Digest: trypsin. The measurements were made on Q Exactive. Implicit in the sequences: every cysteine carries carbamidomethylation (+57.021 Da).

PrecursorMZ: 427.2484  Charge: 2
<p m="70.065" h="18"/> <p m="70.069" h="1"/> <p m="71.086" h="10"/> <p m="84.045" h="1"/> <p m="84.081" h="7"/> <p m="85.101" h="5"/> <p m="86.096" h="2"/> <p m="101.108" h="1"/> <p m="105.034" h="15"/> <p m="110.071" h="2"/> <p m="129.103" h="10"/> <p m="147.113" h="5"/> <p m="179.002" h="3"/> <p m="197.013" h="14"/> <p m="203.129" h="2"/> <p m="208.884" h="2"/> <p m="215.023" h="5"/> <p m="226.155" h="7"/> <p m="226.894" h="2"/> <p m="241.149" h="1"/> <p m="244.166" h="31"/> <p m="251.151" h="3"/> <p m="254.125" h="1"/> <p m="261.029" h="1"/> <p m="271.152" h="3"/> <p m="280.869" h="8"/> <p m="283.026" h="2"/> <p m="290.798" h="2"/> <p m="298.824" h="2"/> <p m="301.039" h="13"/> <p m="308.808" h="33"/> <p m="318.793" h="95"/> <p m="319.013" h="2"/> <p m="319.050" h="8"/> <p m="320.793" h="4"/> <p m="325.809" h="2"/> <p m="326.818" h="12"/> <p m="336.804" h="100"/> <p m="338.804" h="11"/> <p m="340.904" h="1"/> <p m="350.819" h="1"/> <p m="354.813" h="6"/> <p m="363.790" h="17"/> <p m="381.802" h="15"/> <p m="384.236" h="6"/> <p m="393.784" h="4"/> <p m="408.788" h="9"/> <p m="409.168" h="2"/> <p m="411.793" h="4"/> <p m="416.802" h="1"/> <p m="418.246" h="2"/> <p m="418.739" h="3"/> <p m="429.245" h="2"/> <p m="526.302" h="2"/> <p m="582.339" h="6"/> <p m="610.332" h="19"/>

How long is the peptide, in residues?
Peptide length = 7 residues.

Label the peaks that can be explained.
m/z 70.065: imm P
m/z 84.045: imm E-H2O
m/z 84.081: imm K-NH3
m/z 86.096: imm L/I
m/z 101.108: imm K
m/z 129.103: y1-H2O
m/z 147.113: y1
m/z 226.155: y2-H2O
m/z 241.149: b4++
m/z 244.166: y2
m/z 254.125: b2-NH3
m/z 271.152: b2
m/z 384.236: b3
m/z 418.246: prec-H2O++
m/z 418.739: prec-NH3++
m/z 582.339: a5
m/z 610.332: b5

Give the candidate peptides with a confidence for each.
NRLPEPK 0.95

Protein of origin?
Translation initiation factor, putative (Tc00.1047053507063.20, Q4E030, Trypanosoma cruzi), residues 208 to 214 (other genes whose proteins hold it: 1).

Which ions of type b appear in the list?
b2, b3, b4 and b5.

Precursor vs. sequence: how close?
The mass error is +0.6 ppm, as the calculated m/z is 427.2482.